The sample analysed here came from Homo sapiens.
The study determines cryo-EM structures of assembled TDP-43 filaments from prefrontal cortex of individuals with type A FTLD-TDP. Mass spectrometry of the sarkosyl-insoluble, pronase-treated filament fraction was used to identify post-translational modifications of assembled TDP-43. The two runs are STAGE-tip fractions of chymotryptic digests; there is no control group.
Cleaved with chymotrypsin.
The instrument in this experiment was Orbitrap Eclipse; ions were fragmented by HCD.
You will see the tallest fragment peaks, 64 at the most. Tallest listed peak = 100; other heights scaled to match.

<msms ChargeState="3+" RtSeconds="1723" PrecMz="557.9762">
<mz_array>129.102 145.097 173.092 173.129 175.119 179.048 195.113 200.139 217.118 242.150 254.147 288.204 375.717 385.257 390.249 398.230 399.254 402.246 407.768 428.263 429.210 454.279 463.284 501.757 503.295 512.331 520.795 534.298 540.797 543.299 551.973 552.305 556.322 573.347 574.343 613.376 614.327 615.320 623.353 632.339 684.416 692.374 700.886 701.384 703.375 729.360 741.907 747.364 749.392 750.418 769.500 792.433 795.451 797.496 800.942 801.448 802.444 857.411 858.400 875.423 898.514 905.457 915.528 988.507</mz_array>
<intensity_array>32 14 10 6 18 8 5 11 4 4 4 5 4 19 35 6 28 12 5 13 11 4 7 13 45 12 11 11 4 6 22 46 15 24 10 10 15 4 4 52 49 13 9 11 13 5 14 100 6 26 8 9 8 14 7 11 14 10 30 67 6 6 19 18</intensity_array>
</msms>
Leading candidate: ATVRQKLQDETNLR (confident, 99%)
Mods: none | Calculated mass: 1670.9064 Da | Share of listed intensity explained: 77% | Bond coverage: 13 of 13 | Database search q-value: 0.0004 | Residues whose order the peaks leave open: none
Annotated peaks: 145.10 is a2 | 173.09 is b2 | 175.12 is y1 | 242.15 is internal-LQ | 254.15 is b3-H2O | 288.20 is y2 | 390.25 is b7-H2O^2 | 399.25 is b7^2 | 402.25 is y3 | 428.26 is b4 | 429.21 is y7-H2O^2 | 454.28 is b8-H2O^2 | 463.28 is b8^2 | 503.30 is y4 | 512.33 is internal-VRQK | 520.80 is b9^2 | 534.30 is y13^3 | 551.97 is p-H2O^3 | 552.31 is p-NH3^3 | 556.32 is b5 | 614.33 is y5-H2O | 632.34 is y5 | 684.42 is b6 | 692.37 is y11-NH3^2 | 700.89 is y11^2 | 701.38 is y11^2 isotope | 729.36 is y6-H2O | 741.91 is y12-NH3^2 | 747.36 is y6 | 750.42 is y12^2 | 769.50 is a7 | 792.43 is y13-NH3^2 | 797.50 is b7 | 800.94 is y13^2 | 801.45 is y13^2 isotope | 857.41 is y7-H2O | 858.40 is y7-NH3 | 875.42 is y7 | 988.51 is y8